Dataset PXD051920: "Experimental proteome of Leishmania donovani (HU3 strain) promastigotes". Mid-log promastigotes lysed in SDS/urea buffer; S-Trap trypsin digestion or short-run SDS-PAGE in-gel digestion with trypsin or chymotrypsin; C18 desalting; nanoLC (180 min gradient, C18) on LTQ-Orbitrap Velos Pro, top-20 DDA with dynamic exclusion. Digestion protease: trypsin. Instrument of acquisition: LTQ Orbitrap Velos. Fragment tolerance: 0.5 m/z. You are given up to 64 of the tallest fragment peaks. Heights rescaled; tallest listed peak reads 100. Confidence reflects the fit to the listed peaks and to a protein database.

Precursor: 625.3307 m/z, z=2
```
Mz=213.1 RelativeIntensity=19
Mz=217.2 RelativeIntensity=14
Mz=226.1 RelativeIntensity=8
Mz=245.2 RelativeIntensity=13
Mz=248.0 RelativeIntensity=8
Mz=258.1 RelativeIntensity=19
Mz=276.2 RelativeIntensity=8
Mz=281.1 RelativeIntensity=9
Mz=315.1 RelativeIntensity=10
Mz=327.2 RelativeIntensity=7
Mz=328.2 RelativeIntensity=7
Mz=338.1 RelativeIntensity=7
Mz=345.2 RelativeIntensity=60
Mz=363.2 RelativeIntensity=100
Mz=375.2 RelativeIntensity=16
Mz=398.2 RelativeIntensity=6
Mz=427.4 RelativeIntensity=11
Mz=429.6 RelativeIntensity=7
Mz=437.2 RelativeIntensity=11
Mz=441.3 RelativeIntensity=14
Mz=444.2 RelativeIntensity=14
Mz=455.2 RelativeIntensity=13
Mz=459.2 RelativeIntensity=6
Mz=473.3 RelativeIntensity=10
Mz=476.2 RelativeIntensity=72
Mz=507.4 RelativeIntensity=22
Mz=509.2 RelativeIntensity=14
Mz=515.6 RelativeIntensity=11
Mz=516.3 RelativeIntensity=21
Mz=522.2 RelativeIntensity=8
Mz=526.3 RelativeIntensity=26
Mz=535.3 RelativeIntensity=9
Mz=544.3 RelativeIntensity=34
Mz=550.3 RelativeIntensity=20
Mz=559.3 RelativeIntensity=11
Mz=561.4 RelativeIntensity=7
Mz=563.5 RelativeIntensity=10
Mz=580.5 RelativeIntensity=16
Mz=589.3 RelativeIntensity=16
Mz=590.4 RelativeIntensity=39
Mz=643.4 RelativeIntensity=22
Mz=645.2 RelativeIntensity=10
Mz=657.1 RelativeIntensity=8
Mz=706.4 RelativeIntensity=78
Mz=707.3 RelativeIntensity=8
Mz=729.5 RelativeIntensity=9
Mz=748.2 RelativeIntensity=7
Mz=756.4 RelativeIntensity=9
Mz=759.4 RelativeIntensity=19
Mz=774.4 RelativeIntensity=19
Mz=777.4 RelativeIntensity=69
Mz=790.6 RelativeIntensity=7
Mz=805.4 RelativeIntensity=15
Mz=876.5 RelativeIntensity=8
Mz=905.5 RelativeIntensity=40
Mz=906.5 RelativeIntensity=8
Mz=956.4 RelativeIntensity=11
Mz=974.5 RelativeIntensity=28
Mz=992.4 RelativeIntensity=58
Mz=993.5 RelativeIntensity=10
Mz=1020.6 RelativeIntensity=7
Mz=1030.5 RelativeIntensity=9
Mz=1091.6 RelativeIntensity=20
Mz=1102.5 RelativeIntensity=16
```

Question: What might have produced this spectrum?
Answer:
#1 SAVSQAVMTVEK	99%

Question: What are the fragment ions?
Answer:
ion	m/z
y2	276.2
y3	375.2
y4	476.2
y6	706.4
y7	777.4
y8	905.5
y9	992.4
y10	1091.6
b3	258.1
b4	345.2
b5	473.3
b6	544.3
b7	643.4
b8	774.4
b10	974.5
y4-NH3	459.2
y5-H2O	589.3
y7-H2O	759.4
b4-H2O	327.2
b5-H2O	455.2
b6-H2O	526.3
b8-H2O	756.4
b10-H2O	956.4
y6 M+1	707.3
y8 M+1	906.5
y9 M+1	993.5

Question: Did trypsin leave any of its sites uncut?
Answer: There are none.

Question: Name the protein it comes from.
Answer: GRAM domain containing protein, putative (CGC21_2565, A0A3S5H589), residues 75 to 86 (other genes whose proteins hold it: 1).

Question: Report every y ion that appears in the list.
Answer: y2, y3, y4, y6, y7, y8, y9 and y10.